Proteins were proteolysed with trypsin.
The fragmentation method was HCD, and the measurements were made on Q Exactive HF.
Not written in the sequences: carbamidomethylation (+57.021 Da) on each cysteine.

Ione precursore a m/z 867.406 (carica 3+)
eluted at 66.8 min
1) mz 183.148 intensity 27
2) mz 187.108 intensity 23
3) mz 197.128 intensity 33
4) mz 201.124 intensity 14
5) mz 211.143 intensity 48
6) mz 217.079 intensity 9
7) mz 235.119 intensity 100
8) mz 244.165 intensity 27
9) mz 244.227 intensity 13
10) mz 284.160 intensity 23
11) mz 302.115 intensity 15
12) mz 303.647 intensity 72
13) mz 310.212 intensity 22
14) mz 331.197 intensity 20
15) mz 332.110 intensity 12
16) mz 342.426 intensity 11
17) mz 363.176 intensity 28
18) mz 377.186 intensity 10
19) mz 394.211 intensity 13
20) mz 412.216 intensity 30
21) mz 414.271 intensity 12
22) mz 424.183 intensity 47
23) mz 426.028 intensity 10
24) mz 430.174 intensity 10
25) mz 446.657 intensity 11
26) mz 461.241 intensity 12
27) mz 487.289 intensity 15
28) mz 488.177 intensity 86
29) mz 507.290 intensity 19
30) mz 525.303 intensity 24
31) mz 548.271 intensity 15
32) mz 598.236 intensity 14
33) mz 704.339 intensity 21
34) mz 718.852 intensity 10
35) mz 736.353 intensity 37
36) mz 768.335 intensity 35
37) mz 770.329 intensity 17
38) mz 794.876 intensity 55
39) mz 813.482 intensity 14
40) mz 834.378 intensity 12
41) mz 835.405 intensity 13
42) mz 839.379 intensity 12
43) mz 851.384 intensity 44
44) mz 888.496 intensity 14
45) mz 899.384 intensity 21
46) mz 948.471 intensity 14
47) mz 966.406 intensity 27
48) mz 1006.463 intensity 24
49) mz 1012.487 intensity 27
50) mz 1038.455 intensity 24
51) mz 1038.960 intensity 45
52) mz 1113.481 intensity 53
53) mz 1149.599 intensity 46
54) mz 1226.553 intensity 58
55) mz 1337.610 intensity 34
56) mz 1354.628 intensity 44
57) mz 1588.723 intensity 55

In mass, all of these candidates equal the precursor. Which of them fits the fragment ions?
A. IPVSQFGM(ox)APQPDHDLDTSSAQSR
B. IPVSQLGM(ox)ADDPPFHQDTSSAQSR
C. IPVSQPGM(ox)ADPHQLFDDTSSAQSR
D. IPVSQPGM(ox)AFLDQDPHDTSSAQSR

C

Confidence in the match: secure, 99%
What each peak is: 488.177 = int PGM(ox)AD, 1226.553 = y11, 1588.723 = y14, 794.876 = y14^2+, 1113.481 = y10, 211.143 = b2, 1038.960 = y19^2+ 13C, 851.384 = y8, 1354.628 = y12, 736.353 = y7, 1337.610 = y12-NH3, 412.216 = int PVSQ, 363.176 = int PHQ, 966.406 = y9, 1012.487 = b10, 183.148 = a2, 1006.463 = y19-CH4SO^2+, 1038.455 = y19^2+, 525.303 = b5, 284.160 = int PVS, 310.212 = b3, 507.290 = b5-H2O, 302.115 = int PGM(ox), 548.271 = y5, 948.471 = b10-CH4SO, 461.241 = y4, 332.110 = int DDT, 430.174 = int QPGM(ox)